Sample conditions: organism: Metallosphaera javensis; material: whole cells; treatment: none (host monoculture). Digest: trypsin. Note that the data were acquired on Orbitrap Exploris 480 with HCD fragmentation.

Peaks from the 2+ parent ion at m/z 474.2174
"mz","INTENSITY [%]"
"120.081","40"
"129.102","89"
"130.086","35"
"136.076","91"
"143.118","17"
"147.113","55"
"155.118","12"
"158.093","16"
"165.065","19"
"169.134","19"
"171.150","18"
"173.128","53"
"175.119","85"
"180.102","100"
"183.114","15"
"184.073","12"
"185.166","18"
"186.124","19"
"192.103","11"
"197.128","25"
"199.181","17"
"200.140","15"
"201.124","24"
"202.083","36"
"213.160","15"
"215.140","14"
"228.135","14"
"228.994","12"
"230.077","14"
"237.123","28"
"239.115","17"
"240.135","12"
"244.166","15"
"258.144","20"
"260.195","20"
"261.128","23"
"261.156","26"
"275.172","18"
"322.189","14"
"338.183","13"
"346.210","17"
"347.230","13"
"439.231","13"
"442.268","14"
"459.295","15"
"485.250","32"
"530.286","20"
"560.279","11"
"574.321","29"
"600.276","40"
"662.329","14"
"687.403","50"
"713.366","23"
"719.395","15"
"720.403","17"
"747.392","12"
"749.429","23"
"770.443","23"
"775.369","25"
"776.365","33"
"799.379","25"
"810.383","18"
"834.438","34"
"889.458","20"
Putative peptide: M(ox)SLDFYR
Conf.: 99%
Chemical formula: C42H62N10O13S
Calculated mass: 946.4219 Da
Observed mass: 946.420 Da
Residues whose order the peaks leave open: M1-S2
Ion assignments: 136.08 [immonium Y]; 175.12 [y(1)]; 120.08 [immonium F]; 600.28 [y(4)]; 485.25 [y(3)]; 713.37 [y(5)]; 158.09 [y(1)-NH3]; 338.18 [y(2)]
Likely interfering peptide: IM(ox)IDLAQK [z=2] - 147.11 [y(1)]; 261.13 [b(2)]; 275.17 [y(2)]; 346.21 [y(3)]; 459.30 [y(4)]; 574.32 [y(5)]; 687.40 [y(6)]; 834.44 [y(7)]